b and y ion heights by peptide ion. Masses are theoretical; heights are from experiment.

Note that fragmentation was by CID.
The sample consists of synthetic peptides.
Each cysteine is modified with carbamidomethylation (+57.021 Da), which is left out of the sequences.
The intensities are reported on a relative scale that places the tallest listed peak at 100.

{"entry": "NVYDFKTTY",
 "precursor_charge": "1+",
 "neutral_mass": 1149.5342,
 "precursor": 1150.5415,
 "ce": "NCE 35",
 "peakList": [[377.182, 8, "b3"], [492.209, 19, "b4"], [512.271, 23, "y4"], [639.277, 50, "b5"], [659.340, 36, "y5"], [767.372, 21, "b6"], [774.367, 18, "y6"], [868.420, 100, "b7"], [937.430, 24, "y7"], [969.468, 78, "b8"], [1036.499, 3, "y8"]]}

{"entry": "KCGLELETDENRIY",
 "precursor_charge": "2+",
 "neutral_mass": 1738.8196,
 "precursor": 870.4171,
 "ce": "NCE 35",
 "peakList": [[289.133, 7, "b2"], [295.165, 2, "y2"], [346.154, 2, "b3"], [415.707, 1, "b7(2+)"], [451.266, 8, "y3"], [459.238, 9, "b4"], [523.745, 1, "b9(2+)"], [565.309, 52, "y4"], [588.281, 18, "b5"], [641.302, 2, "y10(2+)"], [645.288, 2, "b11(2+)"], [694.352, 100, "y5"], [697.844, 3, "y11(2+)"], [701.365, 30, "b6"], [723.338, 55, "b12(2+)"], [726.354, 2, "y12(2+)"], [779.880, 77, "b13(2+)"], [806.370, 31, "y13(2+)"], [809.379, 32, "y6"], [830.408, 35, "b7"], [910.427, 91, "y7"], [931.455, 9, "b8"], [1039.469, 88, "y8"], [1046.482, 76, "b9"], [1152.553, 98, "y9"], [1175.525, 27, "b10"], [1281.596, 60, "y10"], [1289.568, 5, "b11"], [1394.680, 10, "y11"], [1451.701, 63, "y12"], [1611.732, 42, "y13"]]}

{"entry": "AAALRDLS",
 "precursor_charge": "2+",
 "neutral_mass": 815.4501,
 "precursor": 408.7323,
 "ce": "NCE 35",
 "peakList": [[143.081, 18, "b2"], [214.119, 15, "b3"], [219.134, 88, "y2"], [299.669, 33, "b6(2+)"], [327.203, 15, "b4"], [334.161, 33, "y3"], [337.695, 40, "y6(2+)"], [356.211, 44, "b7(2+)"], [373.214, 6, "y7(2+)"], [483.304, 8, "b5"], [490.262, 22, "y4"], [598.331, 100, "b6"], [603.346, 28, "y5"], [674.383, 74, "y6"], [711.415, 53, "b7"], [745.420, 4, "y7"]]}

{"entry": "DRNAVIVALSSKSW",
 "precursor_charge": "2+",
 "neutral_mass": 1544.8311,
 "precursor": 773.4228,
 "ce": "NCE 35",
 "peakList": [[272.135, 2, "b2"], [292.129, 9, "y2"], [384.722, 1, "b7(2+)"], [420.224, 14, "y3"], [457.215, 4, "b4"], [476.782, 3, "b9(2+)"], [507.256, 12, "y4"], [520.298, 2, "b10(2+)"], [556.284, 25, "b5"], [594.288, 29, "y5"], [627.862, 2, "b12(2+)"], [669.368, 52, "b6"], [671.378, 100, "b13(2+)"], [707.372, 23, "y6"], [715.909, 71, "y13(2+)"], [768.436, 5, "b7"], [778.409, 4, "y7"], [839.473, 49, "b8"], [877.478, 21, "y8"], [952.557, 88, "b9"], [990.562, 15, "y9"], [1039.589, 46, "b10"], [1089.630, 2, "y10"], [1126.621, 51, "b11"], [1160.667, 1, "y11"], [1254.716, 32, "b12"], [1274.710, 3, "y12"]]}

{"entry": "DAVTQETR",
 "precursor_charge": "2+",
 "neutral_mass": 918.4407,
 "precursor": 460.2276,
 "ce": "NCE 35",
 "peakList": [[175.119, 4, "y1"], [187.071, 29, "b2"], [276.167, 12, "y2"], [286.140, 39, "b3"], [317.661, 2, "y5(2+)"], [367.196, 27, "y6(2+)"], [387.187, 18, "b4"], [402.714, 4, "y7(2+)"], [405.209, 10, "y3"], [515.246, 5, "b5"], [533.268, 19, "y4"], [634.315, 100, "y5"], [644.289, 5, "b6"], [733.384, 20, "y6"], [745.336, 3, "b7"]]}

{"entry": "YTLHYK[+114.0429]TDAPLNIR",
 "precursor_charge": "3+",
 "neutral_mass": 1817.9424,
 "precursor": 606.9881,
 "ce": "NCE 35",
 "peakList": [[175.119, 2, "y1"], [258.169, 4, "y4(2+)"], [265.118, 5, "b2"], [288.203, 6, "y2"], [306.695, 42, "y5(2+)"], [342.214, 12, "y6(2+)"], [378.202, 1, "b3"], [399.727, 2, "y7(2+)"], [402.246, 15, "y3"], [450.251, 5, "y8(2+)"], [460.735, 23, "b6(2+)"], [511.259, 33, "b7(2+)"], [515.261, 41, "b4"], [568.772, 100, "b8(2+)"], [571.320, 16, "y9(2+)"], [612.383, 58, "y5"], [652.852, 16, "y10(2+)"], [678.325, 14, "b5"], [683.420, 37, "y6"], [709.359, 8, "b11(2+)"], [721.381, 14, "y11(2+)"], [766.381, 3, "b12(2+)"], [777.923, 33, "y12(2+)"], [798.447, 27, "y7"], [822.923, 3, "b13(2+)"], [828.447, 12, "y13(2+)"], [899.495, 14, "y8"], [920.462, 10, "b6"], [1021.510, 4, "b7"], [1136.537, 5, "b8"], [1207.574, 8, "b9"]]}